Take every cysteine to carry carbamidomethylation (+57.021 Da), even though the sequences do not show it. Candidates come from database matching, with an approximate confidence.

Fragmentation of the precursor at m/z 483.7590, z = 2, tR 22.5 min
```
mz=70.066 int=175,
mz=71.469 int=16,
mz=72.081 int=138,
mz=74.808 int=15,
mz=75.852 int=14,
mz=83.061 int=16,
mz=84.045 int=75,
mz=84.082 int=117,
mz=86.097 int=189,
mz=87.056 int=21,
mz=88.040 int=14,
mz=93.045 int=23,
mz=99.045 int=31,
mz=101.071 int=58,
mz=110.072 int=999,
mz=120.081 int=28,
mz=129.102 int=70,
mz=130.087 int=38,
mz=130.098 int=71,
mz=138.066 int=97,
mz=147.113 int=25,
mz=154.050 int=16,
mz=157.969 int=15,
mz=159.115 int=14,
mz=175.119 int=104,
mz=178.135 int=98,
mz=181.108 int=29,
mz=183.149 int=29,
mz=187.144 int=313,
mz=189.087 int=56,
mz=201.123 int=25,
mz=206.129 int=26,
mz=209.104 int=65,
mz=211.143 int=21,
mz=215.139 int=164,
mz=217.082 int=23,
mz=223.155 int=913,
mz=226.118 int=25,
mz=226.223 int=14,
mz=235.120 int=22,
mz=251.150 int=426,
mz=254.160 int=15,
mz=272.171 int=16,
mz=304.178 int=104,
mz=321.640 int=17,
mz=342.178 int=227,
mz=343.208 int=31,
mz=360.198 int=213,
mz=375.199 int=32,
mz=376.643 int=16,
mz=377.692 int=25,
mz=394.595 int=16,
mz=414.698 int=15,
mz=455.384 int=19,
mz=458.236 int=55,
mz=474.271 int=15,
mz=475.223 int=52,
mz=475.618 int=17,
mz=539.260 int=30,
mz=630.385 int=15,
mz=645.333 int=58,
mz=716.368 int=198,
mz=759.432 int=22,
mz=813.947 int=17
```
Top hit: HIAGLN[+0.9840]ANR
How sure: probable, 95%
Calculated monoisotopic mass: 965.5043 Da
Mass error: -0.9 ppm
Intensity explained: 56%
Backbone bonds with an ion: 5 of 8
Protein's organism: Homo sapiens
Precursor neutral mass: 965.503 Da
Residues the ladder does not order: H1-I2, G4-L5, A7-N8
Peaks accounted for: 110.072 -> immonium H, 223.155 -> a2, 251.150 -> b2, 360.198 -> y3, 716.368 -> y7, 86.097 -> immonium L/I, 304.178 -> b3-18, 175.119 -> y1, 645.333 -> y6, 475.223 -> y4, 87.056 -> immonium N

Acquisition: Species of origin: Homo sapiens. Conditions of this sample: strain: COLO320. The digestion used trypsin. Fragmentation by HCD.